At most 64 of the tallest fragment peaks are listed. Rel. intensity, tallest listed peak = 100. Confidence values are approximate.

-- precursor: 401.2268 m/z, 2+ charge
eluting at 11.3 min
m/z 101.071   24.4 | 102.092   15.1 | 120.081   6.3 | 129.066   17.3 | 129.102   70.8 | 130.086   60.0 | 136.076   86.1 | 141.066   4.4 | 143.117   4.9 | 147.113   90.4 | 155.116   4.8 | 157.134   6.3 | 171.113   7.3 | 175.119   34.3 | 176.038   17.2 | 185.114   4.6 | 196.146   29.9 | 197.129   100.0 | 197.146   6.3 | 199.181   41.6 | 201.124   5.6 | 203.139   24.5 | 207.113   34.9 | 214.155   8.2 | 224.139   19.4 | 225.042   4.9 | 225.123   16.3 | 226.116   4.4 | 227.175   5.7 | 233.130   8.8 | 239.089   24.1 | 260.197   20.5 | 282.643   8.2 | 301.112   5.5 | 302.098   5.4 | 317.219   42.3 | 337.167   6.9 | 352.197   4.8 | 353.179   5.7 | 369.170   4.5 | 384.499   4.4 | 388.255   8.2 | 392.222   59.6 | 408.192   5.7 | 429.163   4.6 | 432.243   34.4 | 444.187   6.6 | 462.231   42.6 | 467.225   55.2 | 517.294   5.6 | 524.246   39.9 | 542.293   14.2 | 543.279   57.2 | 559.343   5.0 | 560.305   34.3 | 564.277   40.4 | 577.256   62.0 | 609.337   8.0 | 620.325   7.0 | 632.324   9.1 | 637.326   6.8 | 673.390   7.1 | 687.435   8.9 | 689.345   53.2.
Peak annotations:
* 147.113 = y1
* 260.197 = y2
* 317.219 = y3
* 432.243 = y4
* 560.305 = y5
* 673.390 = y6
* 129.102 = y1-H2O
* 130.086 = y1-NH3
* 542.293 = y5-H2O
* 543.279 = y5-NH3
* 224.139 = b2-H2O
* 225.123 = b2-NH3
* 352.197 = b3-H2O
* 353.179 = b3-NH3
* 467.225 = b4-H2O
* 524.246 = b5-H2O
* 637.326 = b6-H2O
* 101.071 = a1
* 214.155 = a2
* 392.222 = precursor-H2O^2
* 143.117 = int GL-CO
* 171.113 = int GL
* 301.112 = int QDG
Plausible peptides:
1. QLQDGLK (90%)
2. QIQDGIK (10%)
Modifications: none
Chemical formula: C34H60N10O12
Precursor mass error: -0.2 ppm
Matched intensity: 47%
Cleavages seen: 6 of 6
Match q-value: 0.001
Taxon: Clostridioides difficile
Precursor neutral mass: 800.439 Da
Residues the ladder does not order: none

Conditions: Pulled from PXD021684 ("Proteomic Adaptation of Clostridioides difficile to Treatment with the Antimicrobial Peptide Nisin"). The sample derives from Clostridioides difficile 630. Recorded for this sample: strain: 630Δerm; genotype: wild type; material: cells; medium: brain heart infusion; treatment: none (control, before nisin); time: 0 min; extract: membrane fraction; method: Q Exactive, top10 DDA. The proteins had been digested by trypsin. Fragmentation technique: HCD.